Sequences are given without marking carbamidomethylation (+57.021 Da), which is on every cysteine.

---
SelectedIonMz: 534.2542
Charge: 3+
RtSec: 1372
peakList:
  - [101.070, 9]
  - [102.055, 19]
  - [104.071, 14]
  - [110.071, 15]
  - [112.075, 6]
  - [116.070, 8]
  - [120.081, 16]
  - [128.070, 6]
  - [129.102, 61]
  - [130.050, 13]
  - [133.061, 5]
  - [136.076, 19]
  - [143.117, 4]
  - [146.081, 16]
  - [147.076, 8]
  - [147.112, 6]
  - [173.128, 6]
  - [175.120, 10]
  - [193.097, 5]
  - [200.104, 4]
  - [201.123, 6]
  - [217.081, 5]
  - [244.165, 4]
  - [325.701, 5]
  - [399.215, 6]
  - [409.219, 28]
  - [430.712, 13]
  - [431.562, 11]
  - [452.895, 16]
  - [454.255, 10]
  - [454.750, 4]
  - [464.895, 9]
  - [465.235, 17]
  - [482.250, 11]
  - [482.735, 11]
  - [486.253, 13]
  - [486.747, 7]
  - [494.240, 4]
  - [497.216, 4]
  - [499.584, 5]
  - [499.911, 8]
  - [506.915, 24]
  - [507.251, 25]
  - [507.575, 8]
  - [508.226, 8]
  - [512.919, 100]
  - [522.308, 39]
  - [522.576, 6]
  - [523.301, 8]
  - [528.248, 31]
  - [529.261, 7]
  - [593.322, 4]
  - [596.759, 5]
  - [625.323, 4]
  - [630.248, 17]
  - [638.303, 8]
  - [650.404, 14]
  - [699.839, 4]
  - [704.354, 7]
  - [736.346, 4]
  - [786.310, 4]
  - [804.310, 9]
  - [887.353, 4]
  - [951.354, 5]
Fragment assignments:
175.120,y1
409.219,y3
522.308,y4
650.404,y5
325.701,y5^2
399.215,y6^2
486.253,y8^2
452.895,y11^3
736.346,y12^2
630.248,b5
804.310,b7
951.354,b8
596.759,b10^2
454.255,y8-CH4SO^2
704.354,y12-CH4SO^2
497.216,b4-H2O
786.310,b7-H2O
887.353,b8-CH4SO
102.055,a1
217.081,a2
512.919,precursor-CH4SO^3
528.248,precursor-H2O^3
120.081,imm F
Best hit: EDNRDSSM(ox)KLSFR
P(correct): 99%
Precursor error: +6.0 ppm | Intensity explained: 47% | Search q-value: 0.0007 | Observed mass: 1599.741 Da | Order not fixed by the main ion series: N3-D5, S11-F12

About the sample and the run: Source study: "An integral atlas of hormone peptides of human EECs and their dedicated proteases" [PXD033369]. Material from Homo sapiens was analysed. Which protease was used? None; the peptides were measured undigested. The data come from Orbitrap Exploris 480.